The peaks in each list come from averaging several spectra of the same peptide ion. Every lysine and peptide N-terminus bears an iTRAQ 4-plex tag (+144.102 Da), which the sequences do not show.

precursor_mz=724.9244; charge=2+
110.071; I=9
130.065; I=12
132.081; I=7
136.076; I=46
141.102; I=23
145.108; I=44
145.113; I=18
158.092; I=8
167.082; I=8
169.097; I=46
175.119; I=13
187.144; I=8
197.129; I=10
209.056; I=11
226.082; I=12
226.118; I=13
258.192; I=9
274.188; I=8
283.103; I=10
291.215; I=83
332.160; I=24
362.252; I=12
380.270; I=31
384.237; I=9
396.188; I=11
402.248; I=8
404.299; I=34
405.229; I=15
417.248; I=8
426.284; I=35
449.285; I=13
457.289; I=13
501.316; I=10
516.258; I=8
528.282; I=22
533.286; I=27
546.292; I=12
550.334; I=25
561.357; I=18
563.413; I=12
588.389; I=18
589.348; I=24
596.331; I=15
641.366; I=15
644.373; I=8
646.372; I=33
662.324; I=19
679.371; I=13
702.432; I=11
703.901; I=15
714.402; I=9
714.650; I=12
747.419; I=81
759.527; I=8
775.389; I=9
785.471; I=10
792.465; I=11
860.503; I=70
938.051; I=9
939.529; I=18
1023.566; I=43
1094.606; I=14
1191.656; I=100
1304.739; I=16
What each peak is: 175.119 [y1], 274.188 [y2], 405.229 [y3], 533.286 [y4], 646.372 [y5], 747.419 [y6], 860.503 [y7], 1023.566 [y8], 1094.606 [y9], 1191.656 [y10], 596.331 [y10 2+], 258.192 [b1], 426.284 [b3], 589.348 [b4], 702.432 [b5], 158.092 [y1-NH3], 516.258 [y4-NH3], 785.471 [b6-H2O], 561.357 [a4], 141.102 [PA-CO internal], 169.097 [PA internal], 332.160 [PAY internal], 546.292 [PAYLT internal], 136.076 [Y immonium], 145.108 [cleaved tag]
Shortlist:
1. LPAYLTIQMVR - 99%
Elemental formula: C64[13C]3H113N16[15N]O16S
Intensity explained: 56%
Bonds covered: 10 of 10
Stretches of unproven order: none

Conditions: Taxon: Plasmodium falciparum. Fragmentation: HCD.